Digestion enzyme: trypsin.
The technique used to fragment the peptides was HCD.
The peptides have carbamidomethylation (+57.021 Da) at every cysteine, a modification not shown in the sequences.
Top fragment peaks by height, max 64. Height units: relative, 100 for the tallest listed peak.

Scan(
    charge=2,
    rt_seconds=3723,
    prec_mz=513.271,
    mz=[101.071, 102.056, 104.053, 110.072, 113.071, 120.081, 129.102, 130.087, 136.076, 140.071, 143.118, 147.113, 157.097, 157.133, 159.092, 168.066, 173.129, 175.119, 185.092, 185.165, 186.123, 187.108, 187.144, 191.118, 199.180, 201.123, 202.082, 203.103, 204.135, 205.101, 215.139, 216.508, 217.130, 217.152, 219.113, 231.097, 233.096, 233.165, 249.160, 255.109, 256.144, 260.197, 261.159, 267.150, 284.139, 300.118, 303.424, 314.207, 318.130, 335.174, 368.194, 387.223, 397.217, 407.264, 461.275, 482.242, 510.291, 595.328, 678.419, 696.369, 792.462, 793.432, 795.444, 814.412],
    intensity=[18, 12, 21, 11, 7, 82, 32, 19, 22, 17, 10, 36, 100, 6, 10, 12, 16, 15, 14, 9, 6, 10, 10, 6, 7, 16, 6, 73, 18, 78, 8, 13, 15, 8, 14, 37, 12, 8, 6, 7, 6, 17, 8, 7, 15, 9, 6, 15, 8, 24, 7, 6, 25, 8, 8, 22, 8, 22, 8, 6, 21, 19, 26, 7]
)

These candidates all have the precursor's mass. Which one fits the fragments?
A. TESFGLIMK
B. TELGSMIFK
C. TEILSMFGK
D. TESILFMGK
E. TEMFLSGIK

Best fit: D
The b and y ion matches total 4 for A, 4 for B, 5 for C, 8 for D and 4 for E.

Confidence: 99%
Marked peaks: 102.056 is immonium E | 104.053 is immonium M | 120.081 is immonium F | 129.102 is y(1)-H2O | 130.087 is y(1)-NH3 | 147.113 is y(1) | 186.123 is y(2)-H2O | 187.108 is y(2)-NH3 | 203.103 is a(2) | 204.135 is y(2) | 231.097 is b(2) | 300.118 is b(3)-H2O | 314.207 is internal-SIL | 318.130 is b(3) | 335.174 is y(3) | 461.275 is internal-SILF | 482.242 is y(4) | 595.328 is y(5) | 795.444 is y(7)